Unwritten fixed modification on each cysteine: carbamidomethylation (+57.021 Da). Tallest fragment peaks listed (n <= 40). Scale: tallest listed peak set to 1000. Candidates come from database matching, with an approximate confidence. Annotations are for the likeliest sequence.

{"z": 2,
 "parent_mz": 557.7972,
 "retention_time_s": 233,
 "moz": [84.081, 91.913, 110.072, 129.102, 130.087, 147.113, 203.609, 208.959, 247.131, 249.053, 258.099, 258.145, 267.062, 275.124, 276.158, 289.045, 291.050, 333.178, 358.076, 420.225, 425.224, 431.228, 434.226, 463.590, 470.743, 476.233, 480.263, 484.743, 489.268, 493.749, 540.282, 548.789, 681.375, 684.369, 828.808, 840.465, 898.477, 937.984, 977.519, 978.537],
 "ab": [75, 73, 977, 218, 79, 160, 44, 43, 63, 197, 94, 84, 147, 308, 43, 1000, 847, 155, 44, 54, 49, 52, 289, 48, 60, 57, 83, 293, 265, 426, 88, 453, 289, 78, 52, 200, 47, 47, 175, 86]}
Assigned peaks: 147.113 y1 +K | 276.158 y2 +E | 333.178 y3 +G | 434.226 y4 +T | 684.369 y6 +IH | 840.465 y7 +R | 977.519 y8 +H | 489.268 y8²⁺ | 275.124 b2 +HH | 431.228 b3 +R | 681.375 b5 +IH | 420.225 b7²⁺ +TG | 484.743 b8²⁺ +E | 129.102 y1-H2O | 130.087 y1-NH3 | 258.145 y2-H2O | 480.263 y8-H2O²⁺ | 476.233 b8-NH3²⁺ | 247.131 a2 | 548.789 parent-H2O²⁺ | 84.081 imm K-NH3 | 110.072 imm H
Peptide call: HHRIHTGEK
Confidence in the match: 0.70
Could also be: HHRLHTGEK, probability 0.30
The I/L forms fit the peaks equally well.

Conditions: The sample analysed here came from Homo sapiens. Sample details: strain: U2OS; treatment: hydroxyurea; time: 24 h; extract: His10-SUMO-2 conjugate purification (denaturing). Fragmentation was done with HCD.